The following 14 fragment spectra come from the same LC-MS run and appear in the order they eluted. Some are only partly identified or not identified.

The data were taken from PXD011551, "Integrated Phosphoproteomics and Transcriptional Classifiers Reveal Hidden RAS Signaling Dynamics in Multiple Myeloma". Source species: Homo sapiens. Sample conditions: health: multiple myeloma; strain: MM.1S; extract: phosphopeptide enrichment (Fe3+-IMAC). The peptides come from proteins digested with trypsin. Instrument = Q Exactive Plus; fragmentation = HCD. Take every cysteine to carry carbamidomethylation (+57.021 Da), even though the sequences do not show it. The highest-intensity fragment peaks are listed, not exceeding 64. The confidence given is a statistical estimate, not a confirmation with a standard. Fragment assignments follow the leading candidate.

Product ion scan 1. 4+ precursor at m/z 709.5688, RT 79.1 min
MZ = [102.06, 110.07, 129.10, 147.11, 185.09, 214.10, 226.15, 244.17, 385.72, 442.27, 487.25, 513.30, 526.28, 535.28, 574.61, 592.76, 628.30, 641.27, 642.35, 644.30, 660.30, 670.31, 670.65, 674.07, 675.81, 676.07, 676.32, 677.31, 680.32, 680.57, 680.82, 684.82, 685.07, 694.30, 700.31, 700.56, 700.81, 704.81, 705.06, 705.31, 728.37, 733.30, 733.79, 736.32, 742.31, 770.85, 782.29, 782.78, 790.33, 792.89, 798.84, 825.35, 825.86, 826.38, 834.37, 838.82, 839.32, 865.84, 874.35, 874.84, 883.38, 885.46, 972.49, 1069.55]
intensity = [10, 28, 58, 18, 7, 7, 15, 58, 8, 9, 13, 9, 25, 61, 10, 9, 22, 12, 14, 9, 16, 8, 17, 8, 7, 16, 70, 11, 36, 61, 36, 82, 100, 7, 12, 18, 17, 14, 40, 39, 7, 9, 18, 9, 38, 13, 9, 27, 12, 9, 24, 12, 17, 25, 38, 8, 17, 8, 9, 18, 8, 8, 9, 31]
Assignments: y1 147.11 | y2 244.17 | y4 442.27 | y5 513.30 | y6 642.35 | y7^2 385.72 | y8 885.46 | y9 972.49 | y10 1069.55 | y10^2 535.28 | y14^2 728.37 | y15^2 792.89 | y16^3 574.61 | y19^3 680.32 | b13^2 733.79 | y1-H2O 129.10 | y2-H2O 226.15 | y10-H2O^2 526.28 | b12-H3PO4^2 641.27 | b14-H3PO4^2 742.31 | b14-H2O^2 782.29 | b14-NH3^2 782.78 | b15-H3PO4^2 798.84 | b15-H2O^2 838.82 | b15-NH3^2 839.32 | b16-H3PO4^2 834.37 | b16-H2O^2 874.35 | b16-NH3^2 874.84 | prec-H3PO4^4 684.82 | prec-H2O^4 704.81 | prec-NH3^4 705.06 | internal-PS 185.09 | E immonium 102.06 | H immonium 110.07 | prec-H3PO4^4+i 685.07 | prec-NH3^4+i 705.31
Leading candidate: QRGS[Phospho]ETGSETHESDLAPSDKEAPTPK with an M+1 precursor
Conf.: very weak
Competing matches: QRGSETGS[Phospho]ETHESDLAPSDKEAPTPK with an M+1 precursor [very weak]; QRGSET[Phospho]GSETHESDLAPSDKEAPTPK with an M+1 precursor [very weak]; QRGSETGSET[Phospho]HESDLAPSDKEAPTPK with an M+1 precursor [very weak]
The peaks do not settle the modification site.
Precursor neutral mass: 2834.246 Da (M+1 peak)

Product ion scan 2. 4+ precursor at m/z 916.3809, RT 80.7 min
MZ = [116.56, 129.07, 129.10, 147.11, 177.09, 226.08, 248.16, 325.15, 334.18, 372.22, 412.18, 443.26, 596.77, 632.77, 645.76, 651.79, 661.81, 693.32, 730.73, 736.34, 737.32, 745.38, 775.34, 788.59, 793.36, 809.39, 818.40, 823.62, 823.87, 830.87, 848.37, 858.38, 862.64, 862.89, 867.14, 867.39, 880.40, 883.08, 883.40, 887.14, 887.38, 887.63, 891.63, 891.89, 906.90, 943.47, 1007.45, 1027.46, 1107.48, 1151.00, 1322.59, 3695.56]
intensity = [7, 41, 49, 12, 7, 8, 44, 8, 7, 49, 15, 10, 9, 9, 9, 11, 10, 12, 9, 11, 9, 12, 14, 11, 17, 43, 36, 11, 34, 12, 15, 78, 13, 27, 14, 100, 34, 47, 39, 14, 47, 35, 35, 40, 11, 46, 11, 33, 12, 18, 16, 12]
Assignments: y1 147.11 | y2 248.16 | y7 736.34 | y8 793.36 | y9 880.40 | y10 1027.46 | y13^2 693.32 | y19^2 1007.45 | y1-H2O 129.10 | y8-H2O 775.34 | b12-H3PO4^2 632.77 | prec-H3PO4^4 891.63 | prec-H3PO4^4+i 891.89
Leading candidate: S[Phospho]S[Phospho]SKDSRPSQAAGDNQGDEAKEQTFSGGTSQDTK with an M+1 precursor
Conf.: very weak
Competing matches: S[Phospho]SSKDSRPS[Phospho]QAAGDNQGDEAKEQTFSGGTSQDTK with an M+1 precursor [very weak]; S[Phospho]SS[Phospho]KDSRPSQAAGDNQGDEAKEQTFSGGTSQDTK with an M+1 precursor [very weak]; S[Phospho]SSKDS[Phospho]RPSQAAGDNQGDEAKEQTFSGGTSQDTK with an M+1 precursor [very weak]
The peaks do not settle the modification site.
Precursor neutral mass: 3661.494 Da (M+1 peak)

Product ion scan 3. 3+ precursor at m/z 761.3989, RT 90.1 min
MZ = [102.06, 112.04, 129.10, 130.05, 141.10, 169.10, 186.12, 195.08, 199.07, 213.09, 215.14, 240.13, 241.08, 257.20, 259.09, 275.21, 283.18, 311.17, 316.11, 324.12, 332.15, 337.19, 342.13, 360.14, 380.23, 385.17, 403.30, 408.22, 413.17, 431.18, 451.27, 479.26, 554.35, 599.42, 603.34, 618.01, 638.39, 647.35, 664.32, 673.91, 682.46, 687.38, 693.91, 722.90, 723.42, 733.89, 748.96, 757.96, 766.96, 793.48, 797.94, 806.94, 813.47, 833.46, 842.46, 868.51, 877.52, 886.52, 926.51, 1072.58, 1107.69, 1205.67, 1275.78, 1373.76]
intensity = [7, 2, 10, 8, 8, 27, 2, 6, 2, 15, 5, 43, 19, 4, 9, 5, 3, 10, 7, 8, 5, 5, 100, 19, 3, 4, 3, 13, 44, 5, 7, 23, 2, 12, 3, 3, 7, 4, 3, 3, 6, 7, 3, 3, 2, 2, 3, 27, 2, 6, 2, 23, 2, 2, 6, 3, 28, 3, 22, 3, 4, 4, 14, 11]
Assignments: y2 275.21 | y6^2 380.23 | y13^2 797.94 | b2 259.09 | y1-H2O 129.10 | y2-H2O 257.20 | y13-H3PO4^2 748.96 | b2-H2O 241.08 | a1 102.06
Leading candidate: EELNNSLKATT[Phospho]QILEELKK with an M+1 precursor
Conf.: very weak
Competing matches: EELNNSLKAT[Phospho]TQILEELKK with an M+1 precursor [very weak]
The peaks do not settle the modification site.
Precursor neutral mass: 2281.175 Da (M+1 peak)

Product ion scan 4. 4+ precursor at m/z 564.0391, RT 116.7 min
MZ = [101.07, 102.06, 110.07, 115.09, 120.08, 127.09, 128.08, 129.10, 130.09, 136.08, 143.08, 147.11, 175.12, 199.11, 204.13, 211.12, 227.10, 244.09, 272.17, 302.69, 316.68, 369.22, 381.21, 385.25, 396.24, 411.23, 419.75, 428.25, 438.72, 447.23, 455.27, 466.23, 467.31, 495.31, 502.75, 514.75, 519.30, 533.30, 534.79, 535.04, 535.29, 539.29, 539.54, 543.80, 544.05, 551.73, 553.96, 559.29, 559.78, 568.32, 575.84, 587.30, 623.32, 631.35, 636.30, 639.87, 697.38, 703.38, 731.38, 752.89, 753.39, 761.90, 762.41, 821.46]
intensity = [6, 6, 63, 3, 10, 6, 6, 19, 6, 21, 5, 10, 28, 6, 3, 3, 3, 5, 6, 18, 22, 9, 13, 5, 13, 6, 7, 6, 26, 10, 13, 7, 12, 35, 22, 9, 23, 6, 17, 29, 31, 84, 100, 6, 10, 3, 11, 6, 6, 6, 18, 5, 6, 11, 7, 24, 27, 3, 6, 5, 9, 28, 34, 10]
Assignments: y1 175.12 | y3 385.25 | y7^2 419.75 | y8^2 455.27 | y9^2 519.30 | y10^2 575.84 | y11^2 639.87 | y12^2 697.38 | y13^2 761.90 | y14^3 553.96 | b9^2 551.73 | y7-NH3 821.46 | y7-NH3^2 411.23 | y11-NH3^2 631.35 | y13-H2O^2 752.89 | y13-NH3^2 753.39 | b2-NH3 211.12 | b4-H3PO4 396.24 | b5-H3PO4 495.31 | b6-H3PO4^2 316.68 | b7-H3PO4^2 381.21 | b8-H3PO4^2 438.72 | b9-H3PO4^2 502.75 | b11-H3PO4^2 623.32 | prec-H3PO4^4 539.29 | prec-H2O^4 559.29 | internal-DQ 244.09 | Q immonium 101.07 | E immonium 102.06 | H immonium 110.07 | prec-H3PO4^4+i 539.54 | y13^2+i 762.41
Leading candidate: RAVS[Phospho]VHEDQLQAPAERPLR with an M+1 precursor
Conf.: very strong
Competing matches: -
Explained intensity: 69% | Precursor neutral mass: 2252.127 Da (M+1 peak)

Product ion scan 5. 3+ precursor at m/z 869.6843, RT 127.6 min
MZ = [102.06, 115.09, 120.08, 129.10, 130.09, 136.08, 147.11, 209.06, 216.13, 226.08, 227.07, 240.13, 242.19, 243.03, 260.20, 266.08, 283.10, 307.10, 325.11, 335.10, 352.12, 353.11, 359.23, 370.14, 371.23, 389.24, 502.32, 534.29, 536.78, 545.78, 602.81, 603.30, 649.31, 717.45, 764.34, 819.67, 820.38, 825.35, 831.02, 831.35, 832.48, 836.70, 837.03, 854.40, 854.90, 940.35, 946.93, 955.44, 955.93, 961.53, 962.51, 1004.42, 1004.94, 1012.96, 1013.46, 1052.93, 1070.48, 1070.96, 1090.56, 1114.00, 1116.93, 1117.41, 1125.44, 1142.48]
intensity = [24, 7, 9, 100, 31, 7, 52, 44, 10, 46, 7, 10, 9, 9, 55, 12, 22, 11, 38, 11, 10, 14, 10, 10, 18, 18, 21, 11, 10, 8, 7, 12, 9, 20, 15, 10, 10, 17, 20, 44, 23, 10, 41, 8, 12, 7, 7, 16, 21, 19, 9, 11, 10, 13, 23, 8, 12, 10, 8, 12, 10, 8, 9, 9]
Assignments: y1 147.11 | y5 534.29 | y6 649.31 | y7 764.34 | y10 1117.41 | y1-H2O 129.10 | y1-NH3 130.09 | E immonium 102.06 | Y immonium 136.08
Leading candidate: KNDM[Oxidation]DEPPPLDYGS[Phospho]GEDDGKSDK with an M+2 precursor
Conf.: moderate
Competing matches: KNDM[Oxidation]DEPPPLDY[Phospho]GSGEDDGKSDK with an M+2 precursor [very weak]
The peaks do not settle the modification site.
Precursor neutral mass: 2606.031 Da (M+2 peak)

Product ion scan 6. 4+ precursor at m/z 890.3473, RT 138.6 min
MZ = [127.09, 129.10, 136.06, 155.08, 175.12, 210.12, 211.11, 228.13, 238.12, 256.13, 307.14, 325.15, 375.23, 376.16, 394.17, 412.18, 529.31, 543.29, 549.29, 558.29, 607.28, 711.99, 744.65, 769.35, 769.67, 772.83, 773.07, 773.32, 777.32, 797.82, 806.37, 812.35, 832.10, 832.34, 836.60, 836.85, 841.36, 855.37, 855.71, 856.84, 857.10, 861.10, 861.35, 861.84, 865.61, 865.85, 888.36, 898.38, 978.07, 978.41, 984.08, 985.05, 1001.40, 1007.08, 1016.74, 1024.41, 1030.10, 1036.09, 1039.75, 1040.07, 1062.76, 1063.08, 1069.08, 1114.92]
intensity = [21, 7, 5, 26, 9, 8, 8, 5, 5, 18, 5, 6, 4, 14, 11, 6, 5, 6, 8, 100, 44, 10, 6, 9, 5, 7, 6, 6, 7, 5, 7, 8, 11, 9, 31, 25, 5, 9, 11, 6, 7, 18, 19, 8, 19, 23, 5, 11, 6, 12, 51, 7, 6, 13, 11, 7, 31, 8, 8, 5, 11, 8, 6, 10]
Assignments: y1 175.12 | y3 375.23 | y10^2 607.28 | y19^3 744.65 | y26^3 1016.74 | b2 155.08 | b3 256.13 | y10-H3PO4^2 558.29 | b3-H2O 238.12 | b4-H2O 325.15 | b5-H3PO4 412.18 | a2 127.09 | a3 228.13 | prec-H3PO4^4 865.61
Leading candidate: GPTSS[Phospho]PCEEEGDEGEEDRTSDLRDEAS[Phospho]SVTR with an M+1 precursor
Conf.: very weak
Competing matches: GPTSS[Phospho]PCEEEGDEGEEDRTSDLRDEASS[Phospho]VTR with an M+1 precursor [very weak]; GPTS[Phospho]SPCEEEGDEGEEDRTSDLRDEAS[Phospho]SVTR with an M+1 precursor [very weak]; GPTS[Phospho]SPCEEEGDEGEEDRTSDLRDEASS[Phospho]VTR with an M+1 precursor [very weak]
The peaks do not settle the modification site.
Precursor neutral mass: 3557.360 Da (M+1 peak)

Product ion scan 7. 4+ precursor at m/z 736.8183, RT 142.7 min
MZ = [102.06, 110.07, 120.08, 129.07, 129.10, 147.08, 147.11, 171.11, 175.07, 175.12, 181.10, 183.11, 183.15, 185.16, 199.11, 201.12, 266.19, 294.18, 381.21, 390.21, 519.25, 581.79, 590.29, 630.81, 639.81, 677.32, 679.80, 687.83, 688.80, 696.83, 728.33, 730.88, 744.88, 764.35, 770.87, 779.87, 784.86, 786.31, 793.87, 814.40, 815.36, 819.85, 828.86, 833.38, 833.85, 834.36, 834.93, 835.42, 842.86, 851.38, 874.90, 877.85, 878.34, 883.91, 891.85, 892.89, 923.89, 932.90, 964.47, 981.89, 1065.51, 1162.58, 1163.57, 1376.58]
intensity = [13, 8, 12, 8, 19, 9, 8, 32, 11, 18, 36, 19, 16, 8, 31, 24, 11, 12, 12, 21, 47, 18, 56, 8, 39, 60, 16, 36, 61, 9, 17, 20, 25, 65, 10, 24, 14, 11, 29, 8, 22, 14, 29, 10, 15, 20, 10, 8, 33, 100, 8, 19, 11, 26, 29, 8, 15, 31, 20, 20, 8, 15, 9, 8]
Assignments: y1 175.12 | y3 390.21 | y4 519.25 | y5 590.29 | y6 677.32 | y7 764.35 | y8 851.38 | y9 964.47 | y10 1065.51 | y11 1162.58 | y11^2 581.79 | b7 814.40 | b14^2 891.85 | y8-H2O 833.38 | y8-NH3 834.36 | b13-H3PO4^2 786.31 | b14-H3PO4^2 842.86 | b16-H2O^2 981.89 | b24-H2O^2 1376.58 | internal-SS-CO 147.08 | internal-PT-CO 171.11 | internal-SS 175.07 | internal-PT-H2O 181.10 | internal-IS-H2O 183.11 | internal-PT 199.11 | internal-IS 201.12 | E immonium 102.06
Leading candidate: LREQGTES[Phospho]RSS[Phospho]T[Phospho]PLPTISSSAENTR
Conf.: very weak
Competing matches: LREQGTESRS[Phospho]S[Phospho]T[Phospho]PLPTISSSAENTR [very weak]; LREQGTES[Phospho]RS[Phospho]ST[Phospho]PLPTISSSAENTR [very weak]; LREQGTES[Phospho]RS[Phospho]S[Phospho]TPLPTISSSAENTR [very weak]
The peaks do not settle the modification site.
Precursor neutral mass: 2943.244 Da

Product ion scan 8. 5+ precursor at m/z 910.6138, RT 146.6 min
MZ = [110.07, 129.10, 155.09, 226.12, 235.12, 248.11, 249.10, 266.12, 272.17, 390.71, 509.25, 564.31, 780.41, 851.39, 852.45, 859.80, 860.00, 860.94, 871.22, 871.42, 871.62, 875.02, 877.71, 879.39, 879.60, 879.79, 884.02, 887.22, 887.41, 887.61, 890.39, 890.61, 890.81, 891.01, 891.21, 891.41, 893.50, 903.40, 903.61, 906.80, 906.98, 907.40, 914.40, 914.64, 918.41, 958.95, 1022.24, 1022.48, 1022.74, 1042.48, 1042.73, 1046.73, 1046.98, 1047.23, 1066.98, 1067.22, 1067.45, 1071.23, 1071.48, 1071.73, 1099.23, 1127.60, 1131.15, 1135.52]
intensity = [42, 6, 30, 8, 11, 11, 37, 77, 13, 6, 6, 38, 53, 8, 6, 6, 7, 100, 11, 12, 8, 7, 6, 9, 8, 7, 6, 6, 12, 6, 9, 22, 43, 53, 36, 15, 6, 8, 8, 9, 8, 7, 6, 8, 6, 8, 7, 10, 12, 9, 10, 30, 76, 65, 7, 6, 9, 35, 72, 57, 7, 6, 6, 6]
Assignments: y7 780.41 | y7^2 390.71 | y8 893.50 | y10 1127.60 | y10^2 564.31 | y17^2 958.95 | b2 266.12 | b21^3 877.71 | b2-H2O 248.11 | b2-NH3 249.10 | prec-H3PO4^5 890.61 | prec-NH3^5 906.80 | H immonium 110.07 | prec-H3PO4^5+i 890.81 | prec-H3PO4^5+2i 891.01 | prec-H3PO4^5+3i 891.21
Leading candidate: HQPWQS[Phospho]PERPLSRLS[Phospho]PERSSDSESNENEPHLPHGVSQR with an M+2 precursor
Conf.: very weak
Competing matches: HQPWQS[Phospho]PERPLS[Phospho]RLSPERSSDSESNENEPHLPHGVSQR with an M+2 precursor [very weak]; HQPWQS[Phospho]PERPLSRLSPERS[Phospho]SDSESNENEPHLPHGVSQR with an M+2 precursor [very weak]; HQPWQS[Phospho]PERPLSRLSPERSS[Phospho]DSESNENEPHLPHGVSQR with an M+2 precursor [very weak]
The peaks do not settle the modification site.
Precursor neutral mass: 4548.033 Da (M+2 peak)

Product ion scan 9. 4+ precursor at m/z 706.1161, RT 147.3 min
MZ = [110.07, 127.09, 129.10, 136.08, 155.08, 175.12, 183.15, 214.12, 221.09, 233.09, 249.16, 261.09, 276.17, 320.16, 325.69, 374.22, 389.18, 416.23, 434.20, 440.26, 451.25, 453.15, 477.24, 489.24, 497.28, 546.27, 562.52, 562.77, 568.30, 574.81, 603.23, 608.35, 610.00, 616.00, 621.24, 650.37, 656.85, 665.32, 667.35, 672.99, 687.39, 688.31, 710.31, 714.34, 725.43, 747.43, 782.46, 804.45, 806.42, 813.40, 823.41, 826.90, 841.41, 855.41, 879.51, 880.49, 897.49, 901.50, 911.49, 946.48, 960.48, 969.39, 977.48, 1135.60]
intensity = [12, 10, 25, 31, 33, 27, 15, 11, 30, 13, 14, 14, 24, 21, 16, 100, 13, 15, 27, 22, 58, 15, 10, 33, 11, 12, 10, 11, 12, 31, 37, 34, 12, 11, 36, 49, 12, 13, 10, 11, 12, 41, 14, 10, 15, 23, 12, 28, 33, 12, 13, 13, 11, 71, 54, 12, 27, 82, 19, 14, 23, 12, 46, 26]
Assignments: y1 175.12 | y6 650.37 | y6^2 325.69 | y7 747.43 | y7^2 374.22 | y8 804.45 | y9 901.50 | y9^2 451.25 | b14^2 714.34 | b16^2 826.90 | b17^2 855.41 | b19^2 960.48 | b12-H3PO4 1135.60 | b12-H3PO4^2 568.30 | b17-H3PO4^2 806.42 | b19-H3PO4^2 911.49 | internal-PPPQG 477.24 | H immonium 110.07
Leading candidate: DS[Phospho]GVVGARPRASPPPQGPLPGPPGALHR with an M+1 precursor
Conf.: moderate
Competing matches: DSGVVGARPRAS[Phospho]PPPQGPLPGPPGALHR with an M+1 precursor [very weak]
The peaks do not settle the modification site.
Precursor neutral mass: 2820.435 Da (M+1 peak)

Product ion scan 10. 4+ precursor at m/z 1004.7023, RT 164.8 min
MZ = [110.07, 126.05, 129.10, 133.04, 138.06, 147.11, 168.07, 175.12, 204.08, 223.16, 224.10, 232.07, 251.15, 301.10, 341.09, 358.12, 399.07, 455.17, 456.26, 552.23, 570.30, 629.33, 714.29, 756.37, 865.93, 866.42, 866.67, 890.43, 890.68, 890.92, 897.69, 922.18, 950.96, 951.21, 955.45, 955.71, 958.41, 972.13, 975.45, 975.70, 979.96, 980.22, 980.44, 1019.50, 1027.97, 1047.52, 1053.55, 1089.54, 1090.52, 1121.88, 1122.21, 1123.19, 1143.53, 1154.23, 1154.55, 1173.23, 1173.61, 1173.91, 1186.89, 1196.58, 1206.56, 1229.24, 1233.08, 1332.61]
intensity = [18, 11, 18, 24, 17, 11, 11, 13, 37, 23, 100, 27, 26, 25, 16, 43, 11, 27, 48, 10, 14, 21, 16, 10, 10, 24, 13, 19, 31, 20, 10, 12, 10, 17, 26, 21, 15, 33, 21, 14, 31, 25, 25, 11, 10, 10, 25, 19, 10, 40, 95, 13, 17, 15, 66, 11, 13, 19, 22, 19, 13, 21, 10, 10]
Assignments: y1 175.12 | y4 456.26 | y5 570.30 | y6 756.37 | y9 1053.55 | y22^2 1233.08 | y31^3 1122.21 | y32^3 1154.55 | y33^3 1186.89 | b2 232.07 | b3 399.07 | b3-H3PO4 301.10 | b4-H3PO4 358.12 | b5-H3PO4 455.17 | b6-H3PO4 552.23 | a1 133.04 | a2 204.08 | H immonium 110.07
Leading candidate: CAS[Phospho]GPPPNSPRPGPPPSTSS[Phospho]PHLTAHSEPSLWNPPSR with an M+2 precursor
Conf.: very weak
Competing matches: CAS[Phospho]GPPPNSPRPGPPPSTSSPHLTAHS[Phospho]EPSLWNPPSR with an M+2 precursor [very weak]; CAS[Phospho]GPPPNS[Phospho]PRPGPPPSTSSPHLTAHSEPSLWNPPSR with an M+2 precursor [very weak]; CAS[Phospho]GPPPNSPRPGPPPSTS[Phospho]SPHLTAHSEPSLWNPPSR with an M+2 precursor [very weak]
The peaks do not settle the modification site.
Precursor neutral mass: 4014.780 Da (M+2 peak)

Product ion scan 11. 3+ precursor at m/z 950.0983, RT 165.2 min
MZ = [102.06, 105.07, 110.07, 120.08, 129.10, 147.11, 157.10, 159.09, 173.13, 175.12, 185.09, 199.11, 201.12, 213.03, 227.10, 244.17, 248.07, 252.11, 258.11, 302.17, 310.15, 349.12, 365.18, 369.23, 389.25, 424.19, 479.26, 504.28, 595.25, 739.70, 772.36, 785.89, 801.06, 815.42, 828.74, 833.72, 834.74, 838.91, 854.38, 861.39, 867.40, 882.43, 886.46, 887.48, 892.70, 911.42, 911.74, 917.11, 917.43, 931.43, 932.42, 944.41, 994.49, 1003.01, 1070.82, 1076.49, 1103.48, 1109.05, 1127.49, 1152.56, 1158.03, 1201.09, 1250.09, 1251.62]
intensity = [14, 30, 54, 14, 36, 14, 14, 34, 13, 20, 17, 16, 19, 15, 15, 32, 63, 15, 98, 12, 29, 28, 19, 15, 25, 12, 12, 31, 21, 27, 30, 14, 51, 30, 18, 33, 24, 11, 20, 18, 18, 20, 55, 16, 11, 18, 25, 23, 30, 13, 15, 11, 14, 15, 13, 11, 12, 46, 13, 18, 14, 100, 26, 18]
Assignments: y1 175.12 | y3 389.25 | y4 504.28 | y7 815.42 | y8 886.46 | y16^2 931.43 | y20^2 1158.03 | y22^2 1250.09 | y22^3 833.72 | y23^3 867.40 | b2 248.07 | b3 349.12 | y15-H3PO4^2 838.91 | y16-H3PO4^2 882.43 | y18-H3PO4^2 1003.01 | y20-H3PO4^2 1109.05 | y21-H3PO4^2 1152.56 | y22-H3PO4^2 1201.09 | y23-H3PO4^2 1251.62 | b17-H3PO4^2 932.42 | internal-PS-CO 157.10 | internal-IS-CO 173.13 | internal-PS 185.09 | internal-TP 199.11 | internal-IS 201.12 | E immonium 102.06 | H immonium 110.07
Leading candidate: SCTPSPDQISHRAS[Phospho]LEDAPVDDLTR with an M+1 precursor
Conf.: strong
Competing matches: -
Explained intensity: 48% | Precursor neutral mass: 2847.273 Da (M+1 peak)

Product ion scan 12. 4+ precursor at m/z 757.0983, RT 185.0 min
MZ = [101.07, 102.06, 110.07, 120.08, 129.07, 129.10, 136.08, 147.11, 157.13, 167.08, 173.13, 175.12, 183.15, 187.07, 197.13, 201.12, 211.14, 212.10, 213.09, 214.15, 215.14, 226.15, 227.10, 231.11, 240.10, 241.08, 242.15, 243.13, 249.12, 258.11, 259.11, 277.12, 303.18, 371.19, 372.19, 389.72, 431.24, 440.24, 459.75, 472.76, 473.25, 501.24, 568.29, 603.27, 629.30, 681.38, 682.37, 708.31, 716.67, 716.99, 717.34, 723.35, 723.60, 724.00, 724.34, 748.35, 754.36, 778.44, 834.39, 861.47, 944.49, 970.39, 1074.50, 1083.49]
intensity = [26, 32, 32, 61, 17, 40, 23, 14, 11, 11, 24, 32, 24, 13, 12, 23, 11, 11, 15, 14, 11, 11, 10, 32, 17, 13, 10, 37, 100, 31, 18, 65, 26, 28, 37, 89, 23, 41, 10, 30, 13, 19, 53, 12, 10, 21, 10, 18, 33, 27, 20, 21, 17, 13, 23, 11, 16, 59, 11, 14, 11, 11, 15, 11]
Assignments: y1 175.12 | y2 303.18 | y3 440.24 | y4 568.29 | y5 681.38 | y6 778.44 | y6^2 389.72 | y23^4 724.34 | b2 277.12 | y7-H3PO4 861.47 | y7-H3PO4^2 431.24 | y18-H3PO4^2 1083.49 | b2-H2O 259.11 | b3-H2O 372.19 | b4-H2O 501.24 | b5-H2O 629.30 | a1 102.06 | a2 249.12 | internal-LP-CO 183.15 | internal-LP 211.14 | internal-QL-CO 214.15 | internal-LE-CO 215.14 | internal-PK 226.15 | internal-EQ-H2O 240.10 | internal-QL 242.15 | internal-LE 243.13 | internal-EQ 258.11 | internal-LEQ 371.19 | Q immonium 101.07 | H immonium 110.07 | F immonium 120.08
Leading candidate: EFLEQLPKDDHDDFFSTT[Phospho]PLQHQR with an M+2 precursor
Conf.: strong
Competing matches: -
Explained intensity: 63% | Precursor neutral mass: 3024.364 Da (M+2 peak)

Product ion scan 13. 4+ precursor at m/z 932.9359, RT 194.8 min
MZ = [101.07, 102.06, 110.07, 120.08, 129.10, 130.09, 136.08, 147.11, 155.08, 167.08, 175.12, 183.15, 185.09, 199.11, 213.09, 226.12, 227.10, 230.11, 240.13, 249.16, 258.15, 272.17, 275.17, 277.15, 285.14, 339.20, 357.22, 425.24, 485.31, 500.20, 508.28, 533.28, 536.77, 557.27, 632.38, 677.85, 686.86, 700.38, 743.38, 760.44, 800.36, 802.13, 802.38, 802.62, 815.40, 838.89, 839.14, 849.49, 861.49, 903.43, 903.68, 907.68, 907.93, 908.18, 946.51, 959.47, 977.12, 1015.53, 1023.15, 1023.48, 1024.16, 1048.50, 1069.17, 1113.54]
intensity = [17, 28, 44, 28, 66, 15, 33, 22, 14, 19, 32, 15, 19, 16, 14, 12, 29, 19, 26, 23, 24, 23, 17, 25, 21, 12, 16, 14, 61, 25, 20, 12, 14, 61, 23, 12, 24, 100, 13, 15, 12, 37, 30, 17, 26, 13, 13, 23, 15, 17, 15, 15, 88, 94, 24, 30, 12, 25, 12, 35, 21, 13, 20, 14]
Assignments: y1 147.11 | y2 275.17 | y4 485.31 | y5 632.38 | y6 760.44 | y12^2 686.86 | b2 230.11 | y1-H2O 129.10 | y1-NH3 130.09 | y2-NH3 258.15 | y12-H2O^2 677.85 | b2-NH3 213.09 | internal-PIQ 339.20 | internal-PGTED 500.20 | Q immonium 101.07 | E immonium 102.06 | F immonium 120.08
Leading candidate: TQGTNQIQKNT[Phospho]PS[Phospho]PDVTLGTNPGTEDIQFPIQK with an M+1 precursor
Conf.: very weak
Competing matches: TQGTN[Deamidated]QIQKNT[Phospho]PS[Phospho]PDVTLGTNPGTEDIQFPIQK [very weak]; TQGTNQIQKNT[Phospho]PS[Phospho]PDVTLGTN[Deamidated]PGTEDIQFPIQK [very weak]; TQGTNQIQKN[Deamidated]T[Phospho]PS[Phospho]PDVTLGTNPGTEDIQFPIQK [very weak]
A deamidated peptide is hard to tell from a heavier isotope of the unmodified one.
Precursor neutral mass: 3727.714 Da (M+1 peak)

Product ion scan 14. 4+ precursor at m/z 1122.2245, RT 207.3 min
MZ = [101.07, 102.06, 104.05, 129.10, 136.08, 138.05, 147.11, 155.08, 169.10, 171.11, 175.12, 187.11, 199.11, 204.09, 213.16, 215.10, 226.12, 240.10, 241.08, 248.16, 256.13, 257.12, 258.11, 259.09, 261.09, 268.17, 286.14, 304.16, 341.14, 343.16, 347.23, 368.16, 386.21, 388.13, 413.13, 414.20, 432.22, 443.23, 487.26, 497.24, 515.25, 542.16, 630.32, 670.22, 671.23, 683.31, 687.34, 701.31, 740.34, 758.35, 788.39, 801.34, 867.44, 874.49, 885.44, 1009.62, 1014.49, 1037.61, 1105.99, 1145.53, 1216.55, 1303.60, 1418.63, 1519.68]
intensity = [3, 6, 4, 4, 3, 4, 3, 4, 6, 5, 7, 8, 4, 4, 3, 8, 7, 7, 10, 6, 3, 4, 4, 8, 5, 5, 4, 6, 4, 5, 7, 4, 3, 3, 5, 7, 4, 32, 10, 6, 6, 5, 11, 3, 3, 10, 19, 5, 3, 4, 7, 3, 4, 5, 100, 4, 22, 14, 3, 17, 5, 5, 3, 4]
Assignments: y1 175.12 | a1 101.07 | E immonium 102.06
Leading candidate: QAAEDAFLVINEQEESTENCWNCGRKASETCS[Phospho]GCNIAR with an M+1 precursor
Conf.: very weak
Competing matches: QAAEDAFLVINEQEESTENCWNCGRKAS[Phospho]ETCSGCNIAR with an M+1 precursor [very weak]; QAAEDAFLVINEQEES[Phospho]TENCWNCGRKASETCSGCNIAR with an M+1 precursor [very weak]; QAAEDAFLVINEQEESTENCWNCGRKASET[Phospho]CSGCNIAR with an M+1 precursor [very weak]
The peaks do not settle the modification site.
Precursor neutral mass: 4484.869 Da (M+1 peak)